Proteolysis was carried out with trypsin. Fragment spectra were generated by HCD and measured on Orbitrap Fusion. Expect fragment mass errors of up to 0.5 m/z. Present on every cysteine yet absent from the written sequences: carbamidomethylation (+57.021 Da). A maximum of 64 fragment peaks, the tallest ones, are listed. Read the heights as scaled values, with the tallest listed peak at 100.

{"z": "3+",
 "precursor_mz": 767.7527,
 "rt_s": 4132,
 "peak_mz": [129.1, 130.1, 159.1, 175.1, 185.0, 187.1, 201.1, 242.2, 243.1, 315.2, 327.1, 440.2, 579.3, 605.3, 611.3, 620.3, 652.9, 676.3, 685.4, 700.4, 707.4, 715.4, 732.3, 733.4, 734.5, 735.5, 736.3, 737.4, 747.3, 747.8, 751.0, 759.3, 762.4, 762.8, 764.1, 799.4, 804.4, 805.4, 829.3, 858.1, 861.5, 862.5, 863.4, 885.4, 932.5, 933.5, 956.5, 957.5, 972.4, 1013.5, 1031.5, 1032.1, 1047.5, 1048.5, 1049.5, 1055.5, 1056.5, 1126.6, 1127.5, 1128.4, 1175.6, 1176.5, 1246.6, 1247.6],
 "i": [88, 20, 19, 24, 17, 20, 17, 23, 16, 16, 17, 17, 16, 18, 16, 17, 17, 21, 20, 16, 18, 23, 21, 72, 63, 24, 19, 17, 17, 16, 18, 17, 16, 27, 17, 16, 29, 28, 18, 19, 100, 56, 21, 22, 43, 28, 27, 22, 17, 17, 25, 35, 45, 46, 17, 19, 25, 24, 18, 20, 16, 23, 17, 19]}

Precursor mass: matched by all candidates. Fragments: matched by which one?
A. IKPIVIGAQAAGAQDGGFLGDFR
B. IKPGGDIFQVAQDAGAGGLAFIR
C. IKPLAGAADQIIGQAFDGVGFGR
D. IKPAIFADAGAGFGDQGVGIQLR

Answer: B, IKPGGDIFQVAQDAGAGGLAFIR.

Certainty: very high
Annotated peaks:
| m/z | ion |
|---|---|
| 861.5 | y9 |
| 733.4 | y7 |
| 862.5 | y9 M+1 |
| 1047.5 | y11 |
| 932.5 | y10 |
| 804.4 | y8 or b17-H2O(2+) |
| 933.5 | y10 M+1 |
| 956.5 | b9 |
| 1126.6 | b11 |
| 175.1 | y1 |
| 715.4 | y7-H2O |
| 242.2 | b2 |
| 676.3 | y6 or b13-H2O(2+) |
| 685.4 | b13(2+) |
| 1127.5 | b11 M+1 |
| 1246.6 | y13 |
| 1175.6 | y12 |